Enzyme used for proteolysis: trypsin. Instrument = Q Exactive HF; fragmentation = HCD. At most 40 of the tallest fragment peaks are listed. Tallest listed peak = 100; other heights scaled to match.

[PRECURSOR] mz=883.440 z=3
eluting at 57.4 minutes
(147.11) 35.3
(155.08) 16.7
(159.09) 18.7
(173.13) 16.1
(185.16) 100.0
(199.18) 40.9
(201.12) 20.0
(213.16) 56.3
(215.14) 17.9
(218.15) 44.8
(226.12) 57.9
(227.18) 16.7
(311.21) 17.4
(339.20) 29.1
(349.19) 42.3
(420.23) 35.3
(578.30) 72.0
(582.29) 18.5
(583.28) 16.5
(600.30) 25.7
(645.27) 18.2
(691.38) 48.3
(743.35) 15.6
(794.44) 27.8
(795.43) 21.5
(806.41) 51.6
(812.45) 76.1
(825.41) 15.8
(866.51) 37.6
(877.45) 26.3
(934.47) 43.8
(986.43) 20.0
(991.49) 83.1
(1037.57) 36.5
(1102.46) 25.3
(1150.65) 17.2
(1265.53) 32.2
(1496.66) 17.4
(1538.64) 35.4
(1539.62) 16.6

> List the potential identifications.
VLEDNKLPGAICSLTCGGADIGTAMAK
Conf.: 99%

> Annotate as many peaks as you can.
y1 147.11, internal PG 155.08, a2 185.16, y2-NH3 201.12, b2 213.16, internal LT 215.14, y2 218.15, internal PGA 226.12, internal LPGA 339.20, y3 349.19, y4 420.23, y6 578.30, y7 691.38, b7-H2O 794.44, y8 806.41, b7 812.45, y9 877.45, y10 934.47, y11 991.49, b10 1037.57, b11 1150.65

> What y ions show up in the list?
y1, y2, y3, y4, y6, y7, y8, y9, y10 and y11.

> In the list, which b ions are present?
b2, b7, b10 and b11.

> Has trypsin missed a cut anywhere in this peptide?
Total missed: 1 (after K6).

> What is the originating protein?
Alpha-aminoadipic semialdehyde dehydrogenase (ALDH7A1, P49419), residues 237 to 263.